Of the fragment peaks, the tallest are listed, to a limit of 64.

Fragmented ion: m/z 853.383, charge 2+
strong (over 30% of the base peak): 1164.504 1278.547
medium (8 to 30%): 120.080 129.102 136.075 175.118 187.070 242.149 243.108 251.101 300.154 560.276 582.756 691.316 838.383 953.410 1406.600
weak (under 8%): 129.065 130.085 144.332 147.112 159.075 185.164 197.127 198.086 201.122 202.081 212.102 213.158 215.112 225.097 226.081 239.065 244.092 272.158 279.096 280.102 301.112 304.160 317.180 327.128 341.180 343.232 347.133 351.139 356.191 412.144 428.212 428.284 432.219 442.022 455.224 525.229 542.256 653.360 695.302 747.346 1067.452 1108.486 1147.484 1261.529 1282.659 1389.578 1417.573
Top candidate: DAIQNPNDFMQQER
ID confidence: almost certain
Modified residues: none; Molecular formula: C70H108N22O26S; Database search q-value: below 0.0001; Protein's organism: Sparus aurata; Neutral mass: 1704.751 Da
Fragment annotation: y1 175.118; y2 304.160; y3 432.219; y4 560.276; y5 691.316; y6 838.383; y7 953.410; y8 1067.452; y9 1164.504; y9^2+ 582.756; y10 1278.547; y11 1406.600; b2 187.070; b3 300.154; b4 428.212; b5 542.256; y9-17 1147.484; y10-17 1261.529; y11-17 1389.578; b5-17 525.229; a2 159.075; a3 272.158; NP internal 212.102; QN-28 internal 215.112; IQ internal 242.149; QN internal 243.108; PND internal 327.128; IQN internal 356.191; immonium F 120.080

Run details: The sample material stems from Sparus aurata. Sample conditions: material: skin mucus; treatment: hypoxia. The proteins underwent trypsin digestion. Acquired on Q Exactive.